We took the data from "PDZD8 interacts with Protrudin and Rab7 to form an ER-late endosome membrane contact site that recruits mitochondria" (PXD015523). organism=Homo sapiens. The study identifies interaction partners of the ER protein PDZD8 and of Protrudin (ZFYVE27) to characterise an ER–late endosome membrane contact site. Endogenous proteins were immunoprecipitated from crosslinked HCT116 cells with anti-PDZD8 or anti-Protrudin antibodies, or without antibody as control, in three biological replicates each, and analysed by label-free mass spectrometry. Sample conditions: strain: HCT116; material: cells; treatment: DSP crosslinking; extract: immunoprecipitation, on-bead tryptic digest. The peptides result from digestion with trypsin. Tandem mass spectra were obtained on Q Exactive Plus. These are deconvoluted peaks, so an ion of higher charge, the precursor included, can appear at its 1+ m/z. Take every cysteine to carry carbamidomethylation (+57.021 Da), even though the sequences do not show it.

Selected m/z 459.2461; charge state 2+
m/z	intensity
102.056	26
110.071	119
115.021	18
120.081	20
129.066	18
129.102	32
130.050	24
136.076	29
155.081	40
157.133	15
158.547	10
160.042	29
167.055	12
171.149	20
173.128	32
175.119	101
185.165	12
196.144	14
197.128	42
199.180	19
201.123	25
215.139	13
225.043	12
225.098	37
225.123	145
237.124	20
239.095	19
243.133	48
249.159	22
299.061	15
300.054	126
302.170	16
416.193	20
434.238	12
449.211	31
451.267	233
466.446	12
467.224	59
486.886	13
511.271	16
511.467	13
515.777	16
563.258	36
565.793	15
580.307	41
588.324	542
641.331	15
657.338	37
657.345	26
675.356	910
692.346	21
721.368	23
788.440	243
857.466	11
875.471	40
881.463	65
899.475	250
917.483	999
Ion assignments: [(102.06, "a1"), (110.07, "imm(H)"), (130.05, "b1"), (136.08, "imm(Y)"), (173.13, "int. LS-CO"), (175.12, "y1"), (201.12, "int. LS"), (215.14, "a2"), (225.10, "int. SH"), (225.12, "b2-H2O"), (243.13, "b2"), (302.17, "a3"), (434.24, "y3-NH3"), (449.21, "b4-H2O"), (451.27, "y3"), (467.22, "b4"), (580.31, "b5"), (588.32, "y4"), (657.35, "y5-H2O"), (675.36, "y5"), (788.44, "y6"), (917.48, "precursor")]
Ranking:
  [+42.0106]-SLSHLYR (prob. 99%)
PTMs: acetylation on the N-terminus
Elemental formula: C41H64N12O12
Calculated monoisotopic mass: 916.4767 Da
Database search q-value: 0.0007
From protein: Tuftelin-interacting protein 11 (TFIP11, Q9UBB9)
Organism: Homo sapiens
Neutral mass: 916.478 Da